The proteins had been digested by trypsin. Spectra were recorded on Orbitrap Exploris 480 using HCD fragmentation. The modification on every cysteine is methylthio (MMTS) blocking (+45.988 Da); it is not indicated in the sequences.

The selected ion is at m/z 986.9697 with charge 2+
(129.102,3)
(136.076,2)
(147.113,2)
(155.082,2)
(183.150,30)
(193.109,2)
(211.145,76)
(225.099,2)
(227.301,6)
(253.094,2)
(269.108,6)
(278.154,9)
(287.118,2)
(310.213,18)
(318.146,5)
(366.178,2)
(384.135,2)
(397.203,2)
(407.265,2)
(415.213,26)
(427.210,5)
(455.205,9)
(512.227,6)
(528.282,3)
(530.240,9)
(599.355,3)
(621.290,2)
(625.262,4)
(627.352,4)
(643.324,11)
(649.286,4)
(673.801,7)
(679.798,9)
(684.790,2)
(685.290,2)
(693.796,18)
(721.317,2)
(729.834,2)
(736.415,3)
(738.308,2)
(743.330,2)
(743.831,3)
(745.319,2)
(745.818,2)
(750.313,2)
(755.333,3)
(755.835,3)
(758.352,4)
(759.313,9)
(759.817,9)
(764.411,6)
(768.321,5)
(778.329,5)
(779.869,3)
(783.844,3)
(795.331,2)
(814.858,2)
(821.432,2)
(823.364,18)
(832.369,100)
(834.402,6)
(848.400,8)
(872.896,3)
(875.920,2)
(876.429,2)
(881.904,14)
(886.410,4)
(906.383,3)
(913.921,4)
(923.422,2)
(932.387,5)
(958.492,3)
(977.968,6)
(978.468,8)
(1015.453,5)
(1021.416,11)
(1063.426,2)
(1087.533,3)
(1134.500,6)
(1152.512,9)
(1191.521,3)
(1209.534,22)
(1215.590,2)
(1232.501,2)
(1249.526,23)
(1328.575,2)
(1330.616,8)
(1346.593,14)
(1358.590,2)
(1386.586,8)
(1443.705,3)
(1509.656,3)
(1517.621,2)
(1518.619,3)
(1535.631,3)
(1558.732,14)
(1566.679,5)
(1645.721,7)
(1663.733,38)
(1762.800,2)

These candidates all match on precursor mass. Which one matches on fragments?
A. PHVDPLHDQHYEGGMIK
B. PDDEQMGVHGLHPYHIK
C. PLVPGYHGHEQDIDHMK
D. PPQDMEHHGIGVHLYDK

Choice C, PLVPGYHGHEQDIDHMK.

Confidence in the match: 99%
Fragment assignments: 129.102 = y1-H2O, 136.076 = immonium Y, 147.113 = y1, 155.082 = internal PG, 183.150 = a2, 211.145 = b2, 225.099 = internal DH-CO, 253.094 = internal DH, 269.108 = internal HM, 278.154 = y2, 310.213 = b3, 318.146 = internal PGY, 366.178 = internal IDH, 384.135 = internal DHM, 397.203 = y3-H2O, 407.265 = b4, 415.213 = y3, 455.205 = internal PGYH, 512.227 = y4-H2O, 530.240 = y4, 599.355 = a6, 627.352 = b6, 643.324 = y5, 649.286 = internal PGYHGH, 673.801 = y11++, 736.415 = a7, 755.333 = y12++, 755.835 = y12++ isotope, 758.352 = y6, 764.411 = b7, 779.869 = b14++, 783.844 = y13++, 821.432 = b8, 823.364 = y14-H2O++, 832.369 = y14++, 848.400 = b15++, 872.896 = y15-H2O++, 881.904 = y15++, 886.410 = y7, 913.921 = b16++, 958.492 = b9, 977.968 = p-H2O++, 978.468 = p-NH3++, 1015.453 = y8, 1087.533 = b10, 1134.500 = y9-H2O, 1152.512 = y9, 1191.521 = y10-H2O, 1209.534 = y10, 1215.590 = b11, 1328.575 = y11-H2O, 1330.616 = b12, 1346.593 = y11, 1443.705 = b13, 1509.656 = y12, 1558.732 = b14, 1566.679 = y13, 1645.721 = y14-H2O, 1663.733 = y14, 1762.800 = y15